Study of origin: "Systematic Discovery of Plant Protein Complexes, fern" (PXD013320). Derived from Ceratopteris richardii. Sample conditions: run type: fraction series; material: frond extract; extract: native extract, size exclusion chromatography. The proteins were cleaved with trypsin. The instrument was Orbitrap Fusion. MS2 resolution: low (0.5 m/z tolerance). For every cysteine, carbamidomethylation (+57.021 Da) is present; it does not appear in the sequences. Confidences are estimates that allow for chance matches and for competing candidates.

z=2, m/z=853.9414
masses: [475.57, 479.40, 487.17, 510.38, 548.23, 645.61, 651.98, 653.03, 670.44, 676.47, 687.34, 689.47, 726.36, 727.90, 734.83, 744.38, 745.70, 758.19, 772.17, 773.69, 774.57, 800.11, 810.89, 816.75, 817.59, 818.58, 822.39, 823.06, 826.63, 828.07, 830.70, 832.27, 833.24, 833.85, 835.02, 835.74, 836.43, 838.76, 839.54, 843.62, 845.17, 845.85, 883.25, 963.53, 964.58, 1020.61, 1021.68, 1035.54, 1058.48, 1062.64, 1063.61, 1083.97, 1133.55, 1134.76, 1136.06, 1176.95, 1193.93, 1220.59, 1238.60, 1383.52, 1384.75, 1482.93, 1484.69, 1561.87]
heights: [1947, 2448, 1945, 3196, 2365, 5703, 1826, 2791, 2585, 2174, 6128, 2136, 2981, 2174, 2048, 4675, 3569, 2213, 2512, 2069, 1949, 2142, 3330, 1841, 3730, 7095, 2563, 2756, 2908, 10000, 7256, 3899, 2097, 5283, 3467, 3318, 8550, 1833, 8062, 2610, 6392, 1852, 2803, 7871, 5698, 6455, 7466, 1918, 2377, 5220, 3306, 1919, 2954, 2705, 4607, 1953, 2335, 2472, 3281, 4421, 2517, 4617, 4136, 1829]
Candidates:
1. SHVYSAVLYPDNTLK (secure, 99%)
Modifications: none
Molecular formula: C78H119N19O24
Calculated monoisotopic mass: 1705.8675 Da
Error: +0.4 ppm
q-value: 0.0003
Interpreted peaks:
| m/z | ion |
|---|---|
| 487.17 | b4 |
| 670.44 | y6-NH3 |
| 687.34 | y6 |
| 726.36 | b7-H2O |
| 744.38 | b7 |
| 810.89 | y14^2 |
| 845.17 | prec-H2O^2 |
| 963.53 | y8 |
| 964.58 | y8 isotope |
| 1020.61 | b9 |
| 1062.64 | y9 |
| 1063.61 | y9 isotope |
| 1133.55 | y10 |
| 1220.59 | y11 |
| 1383.52 | y12 |
| 1482.93 | y13 |